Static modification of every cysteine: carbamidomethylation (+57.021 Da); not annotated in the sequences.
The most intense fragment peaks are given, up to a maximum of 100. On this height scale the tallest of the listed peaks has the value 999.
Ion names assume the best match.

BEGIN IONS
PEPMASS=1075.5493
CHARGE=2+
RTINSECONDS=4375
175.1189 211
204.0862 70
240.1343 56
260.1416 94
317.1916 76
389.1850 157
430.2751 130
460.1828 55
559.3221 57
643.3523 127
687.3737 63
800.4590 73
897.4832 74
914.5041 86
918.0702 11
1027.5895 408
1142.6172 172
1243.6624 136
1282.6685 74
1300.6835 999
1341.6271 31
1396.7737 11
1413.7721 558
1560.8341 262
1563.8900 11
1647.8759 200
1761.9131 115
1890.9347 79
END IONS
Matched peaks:
- 175.1189: y(1) +R
- 317.1916: y(3) +AA
- 430.2751: y(4) +L
- 559.3221: y(5) +E
- 687.3737: y(6) +Q
- 800.4590: y(7) +L
- 914.5041: y(8) +N
- 1027.5895: y(9) +I
- 1142.6172: y(10) +D
- 1243.6624: y(11) +T
- 1300.6835: y(12) +G
- 1413.7721: y(13) +L
- 1560.8341: y(14) +F
- 1647.8759: y(15) +S
- 1761.9131: y(16) +N
- 1890.9347: y(17) +E
- 260.1416: b(2) +MK
- 389.1850: b(3) +E
- 897.4832: y(8)-NH3
- 1282.6685: y(12)-H2O
Suggested sequence: MKENSFLGTDINLQELAAR
Match confidence: firm
Runners-up: none
Chemical formula: C92H152N26O31S; Monoisotopic mass: 2149.0838 Da; Cleavages seen: 16 of 18

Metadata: The sample analysed here came from Arabidopsis thaliana. The sample: strain: Col-0; material: roots; treatment: naphthyl acetic acid; dose: 5 µM; time: 3 days after treatment (17 days growth); medium: 0.3x Murashige and Skoog, 1% sucrose, liquid; extract: anti-GFP co-immunoprecipitation of crosslinked microsomes. The sample was digested using trypsin. The instrument in this experiment was Q Exactive.